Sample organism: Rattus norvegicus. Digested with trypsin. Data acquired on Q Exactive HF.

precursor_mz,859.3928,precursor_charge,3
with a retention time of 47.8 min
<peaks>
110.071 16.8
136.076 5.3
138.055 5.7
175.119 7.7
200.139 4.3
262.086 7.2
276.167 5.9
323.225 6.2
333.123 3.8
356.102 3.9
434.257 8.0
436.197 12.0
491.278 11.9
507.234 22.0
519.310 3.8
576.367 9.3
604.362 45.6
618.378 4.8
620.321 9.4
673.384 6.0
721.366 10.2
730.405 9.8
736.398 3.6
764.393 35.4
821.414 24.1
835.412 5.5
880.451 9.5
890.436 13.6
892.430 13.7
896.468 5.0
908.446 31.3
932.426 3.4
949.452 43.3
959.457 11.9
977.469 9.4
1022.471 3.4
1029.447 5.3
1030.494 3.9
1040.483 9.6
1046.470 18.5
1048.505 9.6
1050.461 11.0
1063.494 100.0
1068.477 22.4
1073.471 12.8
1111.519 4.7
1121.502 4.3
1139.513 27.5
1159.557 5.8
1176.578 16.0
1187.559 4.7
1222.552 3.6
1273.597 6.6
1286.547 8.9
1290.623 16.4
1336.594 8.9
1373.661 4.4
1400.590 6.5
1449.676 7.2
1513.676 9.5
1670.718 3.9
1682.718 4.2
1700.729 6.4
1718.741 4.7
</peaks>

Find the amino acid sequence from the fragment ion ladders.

With m/z 859.3928 and charge 3+, the precursor has a neutral mass of 2575.157 Da.

For the y series, read from the C-terminus and start from water plus a proton (19.018):
y1 175.119: +156.101 = R
y2 276.167: +101.048 = T
y3 436.197: +160.030 = C(+57.02)
y4 507.234: +71.037 = A
y5 620.321: +113.087 = L/I
y6 721.366: +101.045 = T
y7 835.412: +114.046 = N
y8 892.430: +57.018 = G
y9 949.452: +57.022 = G
y10 1063.494: +114.042 = N
y11 1176.578: +113.084 = L/I
y12 1290.623: +114.045 = N
How far from the last y ion to MH+? 1285.54 = a stretch that the mass alone does not identify

In the b series, reading runs from the N-terminus and begins at a proton (1.007):
b1 434.257: +433.250 = E with the terminal +304.21
b2 491.278: +57.021 = G
b3 604.362: +113.084 = L/I
b4 764.393: +160.031 = C(+57.02)
b5 821.414: +57.021 = G
b6 908.446: +87.032 = S
b7 1068.477: +160.031 = C(+57.02)
b8 1139.513: +71.036 = A
b9 1286.547: +147.034 = M(+15.99)
b10 1400.590: +114.043 = N
b11 1513.676: +113.086 = L/I

Sequence matched: [TMTpro]-EGIC[Carbamidomethyl]GSC[Carbamidomethyl]AM[Oxidation]NINGGNTLAC[Carbamidomethyl]TR (theoretical mass 2575.157 Da). Telling L from I takes more than these masses.

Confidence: 0.99
Labelled peaks:
175.12: y1
276.17: y2
436.20: y3
507.23: y4
620.32: y5
721.37: y6
835.41: y7
892.43: y8
949.45: y9
1063.49: y10
1176.58: y11
1290.62: y12
434.26: b1
491.28: b2
604.36: b3
764.39: b4
821.41: b5
908.45: b6
1068.48: b7
1139.51: b8
1286.55: b9
1400.59: b10
1513.68: b11
932.43: y9-NH3
1046.47: y10-NH3
1159.56: y11-NH3
1273.60: y12-NH3
1373.66: y13-CH4SO
890.44: b6-H2O
1050.46: b7-H2O
1121.50: b8-H2O
1222.55: b9-CH4SO
1336.59: b10-CH4SO
1449.68: b11-CH4SO
576.37: a3
736.40: a4
880.45: a6
1040.48: a7
1111.52: a8
262.09: internal M[Oxidation]N
333.12: internal AM[Oxidation]N